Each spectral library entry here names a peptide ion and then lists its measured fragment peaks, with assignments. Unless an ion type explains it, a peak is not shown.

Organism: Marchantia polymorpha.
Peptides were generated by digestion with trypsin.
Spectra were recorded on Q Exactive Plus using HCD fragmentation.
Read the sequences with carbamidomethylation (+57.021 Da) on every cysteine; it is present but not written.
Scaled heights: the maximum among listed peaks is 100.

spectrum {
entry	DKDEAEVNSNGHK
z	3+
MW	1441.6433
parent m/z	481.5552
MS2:
102.06(44) "E immonium"
110.07(18) "H immonium"
129.10(100) "y1-H2O"
130.09(19) "y1-NH3"
147.11(37) "y1"
195.09(7) "GH internal"
201.09(13) "EA internal"
202.08(62) "NS internal"
217.08(12) "DE-CO internal"
226.12(19) "b2-H2O"
227.10(7) "b2-NH3"
244.13(19) "b2"
245.08(20) "DE internal"
284.17(12) "y2"
316.11(10) "DEA internal"
320.15(6) "y6-NH3++"
328.66(10) "y6++"
341.19(13) "y3"
359.16(11) "b3"
396.16(7) "SNGH internal"
445.15(9) "DEAE internal"
455.24(16) "y4"
470.19(8) "b4-H2O"
488.20(14) "b4"
525.24(6) "y5-NH3"
541.23(8) "b5-H2O"
542.27(44) "y5"
559.24(27) "b5"
638.30(8) "y6-H2O"
639.28(28) "y6-NH3"
656.31(61) "y6"
670.27(13) "b6-H2O"
688.28(40) "b6"
738.35(9) "y7-NH3"
755.38(19) "y7"
787.35(8) "b7"
}
Estimated confidence: very strong, 99%

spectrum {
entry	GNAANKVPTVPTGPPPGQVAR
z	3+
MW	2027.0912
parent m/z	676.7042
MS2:
101.07(51) "Q immonium"
127.09(15) "GP-CO internal"
131.08(24) "TG-CO internal"
155.08(16) "GP internal"
159.08(26) "TG internal"
171.11(29) "VA internal"
172.07(22) "b2"
175.12(30) "y1"
181.10(23) "PT-H2O internal"
199.11(28) "PT internal"
238.12(34) "PTG-H2O internal"
243.11(15) "b3"
256.13(18) "PTG internal"
314.18(12) "y6++"
362.71(39) "y7++"
411.23(100) "y8++"
439.74(14) "y9++"
538.80(66) "y11++"
556.29(10) "b6"
627.36(41) "y6"
655.35(45) "b7"
724.41(81) "y7"
821.46(81) "y8"
835.44(9) "b9-H2O"
853.45(30) "b9"
878.48(58) "y9"
934.50(11) "b10-H2O"
952.52(57) "b10"
979.53(34) "y10"
1058.57(13) "y11-H2O"
1076.58(65) "y11"
}
Estimated confidence: very strong, 99%